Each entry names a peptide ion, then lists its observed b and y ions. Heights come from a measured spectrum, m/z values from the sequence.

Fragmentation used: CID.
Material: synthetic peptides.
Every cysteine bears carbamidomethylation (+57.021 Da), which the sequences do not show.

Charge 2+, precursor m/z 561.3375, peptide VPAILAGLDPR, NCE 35
175.119 4 y1
272.172 82 y2
381.250 3 b4
387.199 1 y3
494.334 6 b5
511.803 4 y10^2
622.392 2 b7
628.341 8 y6
735.476 5 b8
741.425 7 y7
850.503 100 b9
854.509 2 y8
925.547 2 y9

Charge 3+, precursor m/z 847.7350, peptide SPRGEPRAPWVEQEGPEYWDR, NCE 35
341.193 2 b3
390.709 3 b7^2
398.215 2 b4
476.225 2 y3
527.257 31 b5
617.328 3 b11^2
639.289 13 y4
681.849 8 b12^2
745.879 4 b13^2
780.411 2 b7
797.352 5 y12^2
810.400 10 b14^2
838.911 2 b15^2
865.384 5 y6
887.437 2 b16^2
922.405 23 y7
951.958 14 b17^2
1007.974 100 y16^2
1033.490 9 b18^2
1051.448 10 y8
1101.006 11 y18^2
1126.530 4 b19^2
1179.506 6 y9
1184.043 55 b20^2
1308.549 4 y10
1407.618 2 y11
1690.750 2 y13
1761.787 1 y14

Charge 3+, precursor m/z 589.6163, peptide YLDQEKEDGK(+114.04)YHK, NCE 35
277.155 6 b2
345.190 2 y4^2
373.701 11 y5^2
392.182 3 b3
431.214 4 y6^2
447.235 2 y3
511.227 1 b8^2
539.738 1 b9^2
559.783 5 y8^2
624.304 4 y9^2
660.807 2 b10^2
688.334 8 y10^2
689.373 1 y4
746.394 100 y5
802.389 18 y12^2
810.868 6 b12^2
861.421 1 y6
906.420 2 b7
1021.447 3 b8

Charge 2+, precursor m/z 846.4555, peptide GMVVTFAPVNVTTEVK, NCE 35
288.138 3 b3
375.224 1 y3
387.206 3 b4
476.271 1 y4
488.254 8 b5
529.298 1 y10^2
577.319 5 y5
602.832 1 y11^2
635.322 13 b6
653.356 2 y12^2
676.388 3 y6
702.890 5 y13^2
706.359 23 b7
752.424 4 y14^2
790.430 12 y7
803.412 9 b8
817.945 64 y15^2
889.499 1 y8
902.480 2 b9
986.552 100 y9
1016.523 1 b10
1057.589 55 y10
1115.592 4 b11
1204.657 25 y11
1216.639 2 b12
1305.705 19 y12
1317.687 2 b13
1404.773 2 y13
1446.730 1 b14
1545.798 4 b15

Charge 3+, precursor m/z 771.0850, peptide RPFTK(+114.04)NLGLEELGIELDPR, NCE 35
254.161 5 b2
272.172 74 y2
371.708 2 y6^2
387.199 8 y3
401.230 3 b3
456.761 3 y8^2
486.275 4 b7^2
500.283 8 y4
502.277 3 b4
514.785 2 b8^2
521.282 2 y9^2
571.327 11 b9^2
585.804 4 y10^2
629.325 30 y5
635.849 22 b10^2
642.346 3 y11^2
670.856 10 y12^2
700.370 40 b11^2
727.398 6 y13^2
742.409 33 y6
744.415 6 b5
756.912 68 b12^2
785.423 20 b13^2
799.431 71 y7
841.965 82 b14^2
858.458 8 b6
905.489 2 y15^2
906.486 34 b15^2
912.515 16 y8
956.013 3 y16^2
963.028 22 b16^2
971.542 6 b7
1020.542 100 b17^2
1028.564 3 b8
1029.547 3 y17^2
1041.557 13 y9
1069.068 5 b18^2
1078.073 3 y18^2
1141.648 5 b9
1170.600 8 y10
1270.690 2 b10
1340.706 2 y12
1399.733 2 b11
1512.817 2 b12

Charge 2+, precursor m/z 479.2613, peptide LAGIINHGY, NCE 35
182.081 5 y1
185.128 26 b2
239.103 2 y2
242.150 17 b3
355.234 34 b4
376.162 5 y3
387.201 7 y7^2
388.724 3 b8^2
422.719 6 y8^2
468.318 12 b5
490.204 23 y4
582.361 1 b6
603.289 100 y5
716.373 6 y6
719.420 3 b7
773.394 90 y7
776.441 5 b8
844.431 10 y8

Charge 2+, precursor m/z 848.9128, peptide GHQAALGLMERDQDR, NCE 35
323.146 9 b3
394.183 4 b4
418.204 52 y3
440.229 3 b9^2
465.220 12 b5
475.211 2 y7^2
504.750 3 b10^2
531.753 2 y8^2
533.231 15 y4
560.264 5 y9^2
578.305 15 b6
582.801 1 b11^2
616.806 5 y10^2
635.326 9 b7
640.314 2 b12^2
652.325 8 y11^2
687.843 10 y12^2
689.333 11 y5
704.344 5 b13^2
748.410 16 b8
751.873 10 y13^2
761.857 5 b14^2
818.375 25 y6
820.402 8 y14^2
879.451 8 b9
949.416 2 y7
1008.493 23 b10
1119.521 5 y9
1164.594 13 b11
1232.605 1 y10
1279.621 100 b12
1303.642 1 y11
1374.679 1 y12
1407.680 1 b13
1522.707 79 b14

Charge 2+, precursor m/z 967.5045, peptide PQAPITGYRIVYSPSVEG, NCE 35
297.156 16 b3
304.150 2 y3
394.208 1 b4
488.235 59 y5
507.293 9 b5
575.267 37 y6
608.340 7 b6
635.327 1 y11^2
665.362 3 b7
680.375 7 b12^2
714.362 1 y13^2
723.891 12 b13^2
738.330 16 y7
772.417 3 b14^2
815.933 28 b15^2
819.430 5 y15^2
828.425 7 b8
837.399 6 y8
854.949 13 y16^2
865.467 48 b16^2
918.978 4 y17^2
929.989 100 b17^2
950.483 20 y9
984.526 9 b9
1097.610 18 b10
1106.584 13 y10
1196.679 68 b11
1269.647 6 y11
1326.669 20 y12
1359.742 84 b12
1427.717 20 y13
1446.774 81 b13
1540.801 1 y14
1637.853 45 y15
1708.891 15 y16